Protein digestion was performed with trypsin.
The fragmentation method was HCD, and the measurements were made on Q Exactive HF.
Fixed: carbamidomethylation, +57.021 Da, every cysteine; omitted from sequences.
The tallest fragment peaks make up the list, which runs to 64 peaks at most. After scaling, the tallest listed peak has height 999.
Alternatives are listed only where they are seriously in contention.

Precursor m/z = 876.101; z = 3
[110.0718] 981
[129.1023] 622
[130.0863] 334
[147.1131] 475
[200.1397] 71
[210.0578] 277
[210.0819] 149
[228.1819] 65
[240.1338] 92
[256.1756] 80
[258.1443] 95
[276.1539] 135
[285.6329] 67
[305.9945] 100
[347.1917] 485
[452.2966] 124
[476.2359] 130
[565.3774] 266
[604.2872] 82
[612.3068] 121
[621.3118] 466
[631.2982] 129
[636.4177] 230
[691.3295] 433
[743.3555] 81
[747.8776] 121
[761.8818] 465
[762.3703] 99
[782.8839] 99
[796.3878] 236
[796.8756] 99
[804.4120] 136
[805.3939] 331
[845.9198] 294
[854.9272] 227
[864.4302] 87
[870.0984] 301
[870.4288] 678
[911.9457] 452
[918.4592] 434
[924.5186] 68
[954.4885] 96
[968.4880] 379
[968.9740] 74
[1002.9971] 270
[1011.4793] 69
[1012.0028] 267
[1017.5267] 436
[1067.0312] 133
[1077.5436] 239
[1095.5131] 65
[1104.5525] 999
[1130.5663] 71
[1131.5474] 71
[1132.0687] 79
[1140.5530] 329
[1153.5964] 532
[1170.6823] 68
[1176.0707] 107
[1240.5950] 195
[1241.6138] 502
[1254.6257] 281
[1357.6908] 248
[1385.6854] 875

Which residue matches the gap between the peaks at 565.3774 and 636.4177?
Gap of 71.0403 observed, consistent with residue mass 71.0371 for alanine (A).

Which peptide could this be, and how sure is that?
RVPVIAGSGSNDTMHSVNLSQEAEK
Estimated confidence: 99%
Alternatives: none close

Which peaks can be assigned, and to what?
110.0718 is immonium H, 129.1023 is y1-H2O, 130.0863 is y1-NH3, 147.1131 is y1, 228.1819 is a2, 256.1756 is b2, 258.1443 is y2-H2O, 276.1539 is y2, 347.1917 is y3, 452.2966 is b4, 476.2359 is y4, 565.3774 is b5, 604.2872 is y5, 612.3068 is y11-H2O++, 621.3118 is y11++, 636.4177 is b6, 691.3295 is y6, 761.8818 is b15++, 796.3878 is b16-H2O++, 796.8756 is b16-NH3++, 804.4120 is y7, 805.3939 is b16++, 845.9198 is b17-H2O++, 854.9272 is b17++, 870.0984 is p-H2O+++, 870.4288 is p-NH3+++, 911.9457 is b18++, 918.4592 is y8, 924.5186 is b10, 968.4880 is b19++, 1002.9971 is b20-H2O++, 1012.0028 is b20++, 1017.5267 is y9, 1067.0312 is b21-H2O++, 1104.5525 is y10, 1131.5474 is b22-H2O++, 1140.5530 is b22++, 1153.5964 is b12, 1176.0707 is b23++, 1240.5950 is b24++, 1241.6138 is y11, 1254.6257 is b13, 1357.6908 is a14, 1385.6854 is b14

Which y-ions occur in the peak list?
y1, y2, y3, y4, y5, y6, y7, y8, y9, y10 and y11.

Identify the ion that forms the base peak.
m/z 1104.5525: y10, the last 10 residues (SVNLSQEAEK), charge 1+.

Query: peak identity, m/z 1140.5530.
It is b22++ at m/z 1140.5530: the first 22 residues (RVPVIAGSGSNDTMHSVNLSQE), charge 2+.

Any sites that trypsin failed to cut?
Missed after R1; count 1.